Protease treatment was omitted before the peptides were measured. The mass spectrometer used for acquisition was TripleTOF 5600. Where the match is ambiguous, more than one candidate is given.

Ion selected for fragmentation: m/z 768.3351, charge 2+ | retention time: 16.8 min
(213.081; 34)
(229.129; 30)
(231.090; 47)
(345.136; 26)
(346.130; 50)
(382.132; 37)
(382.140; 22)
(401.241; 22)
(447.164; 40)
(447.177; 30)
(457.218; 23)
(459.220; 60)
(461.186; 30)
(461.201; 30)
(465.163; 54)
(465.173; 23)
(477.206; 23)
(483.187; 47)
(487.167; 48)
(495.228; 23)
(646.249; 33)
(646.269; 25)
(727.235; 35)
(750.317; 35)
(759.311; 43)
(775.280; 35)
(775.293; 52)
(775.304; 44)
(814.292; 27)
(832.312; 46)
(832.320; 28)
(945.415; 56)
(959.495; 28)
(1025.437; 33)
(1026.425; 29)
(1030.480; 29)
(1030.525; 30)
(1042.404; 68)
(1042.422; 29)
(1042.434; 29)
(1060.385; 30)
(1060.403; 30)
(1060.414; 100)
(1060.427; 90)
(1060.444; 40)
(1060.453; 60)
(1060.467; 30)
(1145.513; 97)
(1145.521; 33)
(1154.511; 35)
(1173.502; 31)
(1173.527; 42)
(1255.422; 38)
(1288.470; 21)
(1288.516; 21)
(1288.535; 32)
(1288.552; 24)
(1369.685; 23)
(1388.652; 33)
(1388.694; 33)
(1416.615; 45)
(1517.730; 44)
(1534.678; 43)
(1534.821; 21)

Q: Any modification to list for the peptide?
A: No, none.

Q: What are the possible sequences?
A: EDHTYEGLDIDQT
Match confidence: almost certain, 99%
Also possible: none found

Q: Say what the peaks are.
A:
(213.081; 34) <?>
(229.129; 30) <?>
(231.090; 47) <?>
(345.136; 26) <y3-H2O>
(346.130; 50) <y3-NH3>
(382.132; 37) <b3>
(382.140; 22) <?>
(401.241; 22) <?>
(447.164; 40) <?>
(447.177; 30) <?>
(457.218; 23) <?>
(459.220; 60) <?>
(461.186; 30) <?>
(461.201; 30) <?>
(465.163; 54) <?>
(465.173; 23) <b4-H2O>
(477.206; 23) <?>
(483.187; 47) <b4>
(487.167; 48) <?>
(495.228; 23) <?>
(646.249; 33) <b5>
(646.269; 25) <?>
(727.235; 35) <?>
(750.317; 35) <?>
(759.311; 43) <parent-H2O++>
(775.280; 35) <?>
(775.293; 52) <b6>
(775.304; 44) <?>
(814.292; 27) <b7-H2O>
(832.312; 46) <b7>
(832.320; 28) <?>
(945.415; 56) <?>
(959.495; 28) <?>
(1025.437; 33) <?>
(1026.425; 29) <?>
(1030.480; 29) <?>
(1030.525; 30) <?>
(1042.404; 68) <b9-H2O>
(1042.422; 29) <?>
(1042.434; 29) <?>
(1060.385; 30) <?>
(1060.403; 30) <?>
(1060.414; 100) <?>
(1060.427; 90) <b9>
(1060.444; 40) <?>
(1060.453; 60) <?>
(1060.467; 30) <?>
(1145.513; 97) <a10>
(1145.521; 33) <?>
(1154.511; 35) <y10>
(1173.502; 31) <b10>
(1173.527; 42) <?>
(1255.422; 38) <?>
(1288.470; 21) <?>
(1288.516; 21) <?>
(1288.535; 32) <b11>
(1288.552; 24) <?>
(1369.685; 23) <?>
(1388.652; 33) <?>
(1388.694; 33) <?>
(1416.615; 45) <b12>
(1517.730; 44) <?>
(1534.678; 43) <?>
(1534.821; 21) <?>

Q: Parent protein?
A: B-cell antigen receptor complex-associated protein beta chain (CD79B, P40259), residues 192 to 204.

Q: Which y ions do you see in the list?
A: y10.